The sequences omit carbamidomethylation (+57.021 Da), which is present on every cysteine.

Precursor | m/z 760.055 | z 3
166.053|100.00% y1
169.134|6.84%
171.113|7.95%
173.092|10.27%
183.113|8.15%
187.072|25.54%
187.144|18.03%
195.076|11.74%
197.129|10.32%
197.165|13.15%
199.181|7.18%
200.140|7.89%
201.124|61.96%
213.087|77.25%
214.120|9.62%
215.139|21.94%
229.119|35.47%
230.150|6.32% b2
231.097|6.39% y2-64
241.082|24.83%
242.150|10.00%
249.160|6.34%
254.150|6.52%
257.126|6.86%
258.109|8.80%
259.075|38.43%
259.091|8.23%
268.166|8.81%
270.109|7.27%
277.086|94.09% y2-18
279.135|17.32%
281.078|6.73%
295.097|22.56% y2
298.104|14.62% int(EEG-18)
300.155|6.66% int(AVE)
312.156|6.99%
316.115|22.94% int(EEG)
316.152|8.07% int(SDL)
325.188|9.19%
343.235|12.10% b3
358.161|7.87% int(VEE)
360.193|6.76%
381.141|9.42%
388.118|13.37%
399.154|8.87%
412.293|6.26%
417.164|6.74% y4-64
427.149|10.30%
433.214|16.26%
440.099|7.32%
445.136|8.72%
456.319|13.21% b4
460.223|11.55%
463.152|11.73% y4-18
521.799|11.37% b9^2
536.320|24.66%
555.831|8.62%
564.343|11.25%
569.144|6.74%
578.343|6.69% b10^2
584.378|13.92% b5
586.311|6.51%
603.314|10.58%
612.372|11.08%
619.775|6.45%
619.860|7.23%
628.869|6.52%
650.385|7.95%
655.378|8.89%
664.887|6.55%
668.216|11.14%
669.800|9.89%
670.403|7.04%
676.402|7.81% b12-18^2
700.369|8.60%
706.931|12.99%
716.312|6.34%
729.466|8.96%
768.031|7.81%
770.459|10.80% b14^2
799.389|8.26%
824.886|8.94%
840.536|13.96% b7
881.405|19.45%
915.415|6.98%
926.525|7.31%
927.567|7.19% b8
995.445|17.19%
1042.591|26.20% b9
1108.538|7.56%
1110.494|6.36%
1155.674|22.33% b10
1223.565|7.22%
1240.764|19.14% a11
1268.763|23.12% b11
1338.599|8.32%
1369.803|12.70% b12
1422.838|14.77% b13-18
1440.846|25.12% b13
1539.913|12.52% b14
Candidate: KTILQQKSDLITAVEEGEEM[Oxidation]
Match probability: 99%
Other possibilities: none
Formula: C96H164N24O37S | Matched intensity: 39% | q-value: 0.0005 | Protein match: Ribosomal RNA processing protein 1 homolog (rrp-1, Q18674) | Termini: one end was not made by the enzyme

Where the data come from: Sample: Caenorhabditis elegans. Sample conditions: strain: syp-4::ha(ie29); gfp::cosa-1(meIs8); genotype: HA-tagged SYP-4, GFP-tagged COSA-1; material: meiotic nuclei from germline; time: young adult (48 hours after L1); medium: peptone-enriched nematode growth medium with E. coli OP50; treatment: bait: anti-HA antibody (SYP-4::HA); extract: anti-HA immunoprecipitation, in-gel digestion. Digest: chymotrypsin.